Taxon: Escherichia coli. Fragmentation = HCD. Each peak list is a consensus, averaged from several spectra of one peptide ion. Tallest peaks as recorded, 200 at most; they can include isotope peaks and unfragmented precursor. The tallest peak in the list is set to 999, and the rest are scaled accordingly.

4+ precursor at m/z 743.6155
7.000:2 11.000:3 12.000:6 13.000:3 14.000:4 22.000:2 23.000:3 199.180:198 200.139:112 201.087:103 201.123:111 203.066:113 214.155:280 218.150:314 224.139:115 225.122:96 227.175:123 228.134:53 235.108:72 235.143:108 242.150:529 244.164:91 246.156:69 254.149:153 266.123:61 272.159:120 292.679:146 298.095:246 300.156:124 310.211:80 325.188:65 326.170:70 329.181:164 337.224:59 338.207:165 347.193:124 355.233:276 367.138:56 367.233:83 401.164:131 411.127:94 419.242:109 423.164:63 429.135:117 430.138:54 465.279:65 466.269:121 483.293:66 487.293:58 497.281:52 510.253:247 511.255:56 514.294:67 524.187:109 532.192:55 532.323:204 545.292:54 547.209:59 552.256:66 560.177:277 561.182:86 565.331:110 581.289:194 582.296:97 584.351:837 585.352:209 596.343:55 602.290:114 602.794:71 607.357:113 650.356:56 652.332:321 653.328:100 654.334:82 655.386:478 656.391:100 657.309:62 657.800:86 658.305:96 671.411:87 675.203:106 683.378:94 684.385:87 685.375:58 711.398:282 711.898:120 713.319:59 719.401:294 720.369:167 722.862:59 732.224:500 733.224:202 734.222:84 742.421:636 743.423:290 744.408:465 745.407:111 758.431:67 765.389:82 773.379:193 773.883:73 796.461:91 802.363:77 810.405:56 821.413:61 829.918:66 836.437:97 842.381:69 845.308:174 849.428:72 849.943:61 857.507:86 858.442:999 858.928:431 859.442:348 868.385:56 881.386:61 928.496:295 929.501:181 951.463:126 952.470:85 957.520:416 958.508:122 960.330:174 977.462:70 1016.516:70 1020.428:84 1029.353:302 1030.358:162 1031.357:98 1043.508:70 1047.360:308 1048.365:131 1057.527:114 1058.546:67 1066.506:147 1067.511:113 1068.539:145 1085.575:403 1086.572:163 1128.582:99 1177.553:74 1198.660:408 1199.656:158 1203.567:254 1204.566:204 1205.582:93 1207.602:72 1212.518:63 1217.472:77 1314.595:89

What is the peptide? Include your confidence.
RHCLM[+15.9949]NGLDSIGLTLQHDDAIAAYEAK - 95%

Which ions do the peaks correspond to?
200.139: y2-H2O, 201.123: y2-NH3, 218.150: y2, 254.149: int. GLT-H2O, 272.159: int. GLT, 300.156: int. DAI, 329.181: y3-H2O, 347.193: y3, 510.253: b4, 511.255: b4 iso1, 581.289: y5, 582.296: y5 iso1, 602.290: y11++, 602.794: y11++ iso1, 652.332: y6, 653.328: y6 iso1, 654.334: y6 iso2, 657.309: b5, 657.800: y12-NH3++, 658.305: y12-NH3++ iso1, 722.862: y13++, 765.389: y7, 773.379: y14++, 773.883: y14++ iso1, 821.413: b23+++, 829.918: y15++, 836.437: y8, 849.428: y16-H2O++, 849.943: y16-NH3++, 858.442: y16++, 951.463: y9, 952.470: y9 iso1, 958.508: y18++, 1066.506: y10, 1067.511: y10 iso1, 1068.539: b19++, 1203.567: y11, 1204.566: y11 iso1, 1205.582: y11 iso2, 1314.595: y12-NH3